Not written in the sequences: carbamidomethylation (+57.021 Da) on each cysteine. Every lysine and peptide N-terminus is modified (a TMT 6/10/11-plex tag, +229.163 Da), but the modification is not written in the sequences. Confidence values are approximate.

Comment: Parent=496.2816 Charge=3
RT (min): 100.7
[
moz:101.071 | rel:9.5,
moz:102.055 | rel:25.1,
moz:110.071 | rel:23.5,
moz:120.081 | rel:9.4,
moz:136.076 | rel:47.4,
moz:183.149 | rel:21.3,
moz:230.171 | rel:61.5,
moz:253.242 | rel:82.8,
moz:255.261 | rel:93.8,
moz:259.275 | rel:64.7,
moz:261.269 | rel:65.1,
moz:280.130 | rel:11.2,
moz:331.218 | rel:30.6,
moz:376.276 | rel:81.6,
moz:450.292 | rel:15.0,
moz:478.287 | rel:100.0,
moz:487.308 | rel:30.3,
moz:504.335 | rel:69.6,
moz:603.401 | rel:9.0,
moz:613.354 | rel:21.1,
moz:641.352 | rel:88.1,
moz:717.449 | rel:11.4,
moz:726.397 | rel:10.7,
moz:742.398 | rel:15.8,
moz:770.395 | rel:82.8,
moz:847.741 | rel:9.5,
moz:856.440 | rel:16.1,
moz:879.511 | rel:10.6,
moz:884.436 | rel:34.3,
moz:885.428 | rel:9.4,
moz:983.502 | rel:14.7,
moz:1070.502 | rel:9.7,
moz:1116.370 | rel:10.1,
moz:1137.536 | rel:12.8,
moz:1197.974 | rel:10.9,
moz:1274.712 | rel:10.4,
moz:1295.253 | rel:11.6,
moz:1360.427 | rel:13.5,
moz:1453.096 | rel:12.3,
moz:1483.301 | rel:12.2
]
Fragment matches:
immonium Q 101.071
immonium E 102.055
immonium F 120.081
immonium Y 136.076
tag ion 230.171
b1+ 331.218
y1+ 376.276
a2+ 450.292
b2+ 478.287
y2-NH3+ 487.308
y2+ 504.335
y3+ 603.401
a3+ 613.354
b3+ 641.352
y4+ 717.449
a4+ 742.398
b4+ 770.395
a5+ 856.440
b5+ 884.436
b6+ 983.502
Best match: TFYENVQK
Reliability: 99%
Modified residues: only the fixed ones
Theoretical neutral mass: 1485.8233 Da
Explained intensity: 60%
Taxon: Mytilus galloprovincialis
Order not shown by the fragments: none

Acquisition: Sample from Mytilus galloprovincialis. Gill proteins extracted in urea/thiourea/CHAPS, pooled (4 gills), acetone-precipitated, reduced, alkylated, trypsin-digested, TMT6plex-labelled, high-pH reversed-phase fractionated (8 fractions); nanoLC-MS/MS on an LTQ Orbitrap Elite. Conditions of this sample: run type: fraction series; material: gills; mixed conditions: control, solvent control (acetone) and TDCPP 10 µg/L at 7 and 28 days; extract: high pH reversed-phase peptide fraction; fraction: fraction 5. The enzyme used for digestion was trypsin. Instrument = LTQ Orbitrap Elite.